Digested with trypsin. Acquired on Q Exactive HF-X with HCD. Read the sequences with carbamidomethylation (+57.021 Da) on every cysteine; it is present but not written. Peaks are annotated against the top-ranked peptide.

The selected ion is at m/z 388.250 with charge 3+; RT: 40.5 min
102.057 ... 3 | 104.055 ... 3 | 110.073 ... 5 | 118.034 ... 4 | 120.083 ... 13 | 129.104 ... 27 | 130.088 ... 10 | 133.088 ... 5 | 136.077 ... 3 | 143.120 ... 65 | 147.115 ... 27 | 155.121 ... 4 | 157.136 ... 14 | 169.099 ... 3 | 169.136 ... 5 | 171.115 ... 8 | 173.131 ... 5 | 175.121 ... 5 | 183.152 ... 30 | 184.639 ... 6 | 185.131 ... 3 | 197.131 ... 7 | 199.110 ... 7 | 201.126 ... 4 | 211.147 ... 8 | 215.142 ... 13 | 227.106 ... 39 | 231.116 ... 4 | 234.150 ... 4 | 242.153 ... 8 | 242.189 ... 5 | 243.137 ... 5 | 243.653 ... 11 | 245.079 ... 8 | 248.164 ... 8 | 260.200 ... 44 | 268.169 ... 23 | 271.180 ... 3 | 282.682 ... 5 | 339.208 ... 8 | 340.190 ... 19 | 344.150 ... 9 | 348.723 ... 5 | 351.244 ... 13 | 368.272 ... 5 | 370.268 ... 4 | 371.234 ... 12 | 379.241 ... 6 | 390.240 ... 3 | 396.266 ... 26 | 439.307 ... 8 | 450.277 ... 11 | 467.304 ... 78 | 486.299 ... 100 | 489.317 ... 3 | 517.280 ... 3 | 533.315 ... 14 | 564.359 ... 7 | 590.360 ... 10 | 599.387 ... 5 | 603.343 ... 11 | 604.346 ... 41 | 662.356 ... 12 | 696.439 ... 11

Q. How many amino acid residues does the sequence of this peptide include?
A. Its length is 11 residues.

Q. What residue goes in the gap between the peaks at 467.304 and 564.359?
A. That is a gap of 97.055, so it matches proline (P) (residue mass 97.053).

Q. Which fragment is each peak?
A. 147.115 (y1 +K), 260.200 (y2 +I), 486.299 (y4 +PE), 243.653 (y4²⁺), 599.387 (y5 +I), 696.439 (y6 +P), 348.723 (y6²⁺), 396.266 (b4), 467.304 (b5 +A), 564.359 (b6 +P), 282.682 (b6²⁺), 129.104 (y1-H2O), 130.088 (y1-NH3), 242.189 (y2-H2O), 371.234 (y3-H2O), 379.241 (b4-NH3), 450.277 (b5-NH3), 368.272 (a4), 439.307 (a5), 143.120 (internal-VA-CO), 169.099 (internal-AP), 169.136 (internal-PV-CO), 171.115 (internal-VA), 183.152 (internal-PI-CO), 197.131 (internal-PV), 199.110 (internal-PE-CO), 211.147 (internal-PI), 215.142 (internal-EI-CO), 227.106 (internal-PE), 243.137 (internal-EI), 268.169 (internal-APV), 339.208 (internal-APVA), 340.190 (internal-IPE), 102.057 (imm E)

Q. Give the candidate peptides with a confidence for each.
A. KAPVAPIPEIK - near certain, 99%